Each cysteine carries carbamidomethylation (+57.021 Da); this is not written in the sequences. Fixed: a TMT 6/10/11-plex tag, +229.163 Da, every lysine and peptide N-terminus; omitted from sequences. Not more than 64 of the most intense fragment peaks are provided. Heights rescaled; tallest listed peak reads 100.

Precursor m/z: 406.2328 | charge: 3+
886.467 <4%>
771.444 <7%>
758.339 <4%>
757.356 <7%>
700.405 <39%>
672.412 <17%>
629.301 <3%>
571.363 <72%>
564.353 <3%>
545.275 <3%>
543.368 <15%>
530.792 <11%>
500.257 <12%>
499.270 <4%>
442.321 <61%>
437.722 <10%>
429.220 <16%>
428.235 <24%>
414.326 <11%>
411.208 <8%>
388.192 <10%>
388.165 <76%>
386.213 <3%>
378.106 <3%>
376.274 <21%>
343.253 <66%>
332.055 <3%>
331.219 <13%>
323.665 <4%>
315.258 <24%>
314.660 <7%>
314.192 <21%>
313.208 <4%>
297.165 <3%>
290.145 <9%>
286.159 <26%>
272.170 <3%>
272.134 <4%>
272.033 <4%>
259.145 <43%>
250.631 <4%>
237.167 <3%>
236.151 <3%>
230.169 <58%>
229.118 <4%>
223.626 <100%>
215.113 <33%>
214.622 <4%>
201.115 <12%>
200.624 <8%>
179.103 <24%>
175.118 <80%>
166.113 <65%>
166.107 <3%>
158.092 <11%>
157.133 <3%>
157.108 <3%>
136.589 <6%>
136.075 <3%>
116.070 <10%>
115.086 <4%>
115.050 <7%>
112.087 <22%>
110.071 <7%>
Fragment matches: y_1+ at 175.118 | y_2+ at 331.219 | y_2++ at 166.113 | y_3++ at 223.626 | y_4++ at 259.145 | y_5++ at 323.665 | y_7++ at 437.722 | b_1+ at 343.253 | b_2+ at 442.321 | b_3+ at 571.363 | b_4+ at 700.405 | b_5+ at 771.444 | b_6+ at 886.467 | y_1-H2O+ at 157.108 | y_1-NH3+ at 158.092 | y_2-H2O+ at 313.208 | y_2-NH3+ at 314.192 | y_3-H2O+ at 428.235 | y_3-NH3+ at 429.220 | y_3-NH3++ at 215.113 | y_4-H2O+ at 499.270 | y_4-NH3+ at 500.257 | y_4-NH3++ at 250.631 | y_5-NH3+ at 629.301 | y_5-H2O++ at 314.660 | y_6-H2O+ at 757.356 | y_6-NH3+ at 758.339 | a_1+ at 315.258 | a_2+ at 414.326 | a_3+ at 543.368 | a_4+ at 672.412 | internal VE at 229.118 | internal N(+0.98)R at 272.134 | Imm-R-NH3 at 112.087 | cleaved tag at 230.169
First choice: LVEEAN(+0.98)RR
ID confidence: very high, 99%
Alternatives: none
Mods: deamidation on N6
Calculated monoisotopic mass: 1215.6774 Da
Error: -0.7 ppm
Backbone bonds with an ion: 7 of 7
Taxon: Chlamydomonas reinhardtii
Neutral mass: 1215.677 Da

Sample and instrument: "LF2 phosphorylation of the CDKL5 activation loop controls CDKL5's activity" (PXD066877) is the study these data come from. Sample species: Chlamydomonas reinhardtii. Recorded for this sample: method: TMT 6-plex, Q Exactive Plus. The proteins had been digested by trypsin. Fragmentation was done with HCD.